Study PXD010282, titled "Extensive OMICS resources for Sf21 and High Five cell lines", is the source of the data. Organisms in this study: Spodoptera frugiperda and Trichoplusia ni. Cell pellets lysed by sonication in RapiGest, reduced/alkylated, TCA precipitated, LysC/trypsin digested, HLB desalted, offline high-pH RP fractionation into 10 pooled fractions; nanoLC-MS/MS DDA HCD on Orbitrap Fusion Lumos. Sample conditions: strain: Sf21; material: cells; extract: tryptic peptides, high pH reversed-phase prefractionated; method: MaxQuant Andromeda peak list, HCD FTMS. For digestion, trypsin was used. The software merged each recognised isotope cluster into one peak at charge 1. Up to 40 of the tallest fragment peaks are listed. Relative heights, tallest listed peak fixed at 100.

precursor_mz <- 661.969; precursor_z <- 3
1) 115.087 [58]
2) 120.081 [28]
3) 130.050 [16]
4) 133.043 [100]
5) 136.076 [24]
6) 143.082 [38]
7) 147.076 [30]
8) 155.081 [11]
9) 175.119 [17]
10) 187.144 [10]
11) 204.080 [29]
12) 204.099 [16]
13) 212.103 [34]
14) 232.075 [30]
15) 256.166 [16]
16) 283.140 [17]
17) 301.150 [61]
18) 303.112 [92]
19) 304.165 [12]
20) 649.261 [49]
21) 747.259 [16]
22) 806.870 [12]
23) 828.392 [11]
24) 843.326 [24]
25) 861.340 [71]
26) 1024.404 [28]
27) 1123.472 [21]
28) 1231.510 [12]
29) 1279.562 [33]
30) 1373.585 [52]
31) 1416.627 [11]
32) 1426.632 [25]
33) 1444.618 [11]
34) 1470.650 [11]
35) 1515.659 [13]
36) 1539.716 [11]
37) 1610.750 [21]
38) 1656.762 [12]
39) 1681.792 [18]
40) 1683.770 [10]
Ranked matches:
1) AAC[Carbamidomethyl]AALFGVVYPDAAPAPGQ with a calcium ion in place of two protons (+37.947 Da); the site is not settled - 0.90
Source protein: Uncharacterized protein LOC118268895 isoform X1 (LOC118268895, A0A9R0E7H7); Organism: Spodoptera frugiperda; Neutral mass: 1982.885 Da
Fragment ions:
115.087  a(2)
120.081  imm(F)
130.050  y(1)-NH3
133.043  imm(C(cam))
136.076  imm(Y)
143.082  b(2)
147.076  y(1)
155.081  internal-PG
204.080  internal-AC[Carbamidomethyl]-CO
204.099  y(2)
232.075  internal-AC[Carbamidomethyl]
256.166  internal-AAL
283.140  y(3)-H2O
301.150  y(3)
303.112  b(3)
304.165  internal-FGV
747.259  y(8)-NH3
843.326  y(9)-H2O
861.340  y(9)
1024.404  y(10)
1123.472  y(11)
1279.562  y(13)
1373.585  b(13)
1416.627  a(14)
1426.632  y(14)
1444.618  b(14)
1515.659  b(15)
1539.716  y(15)
1610.750  y(16)
1681.792  y(17)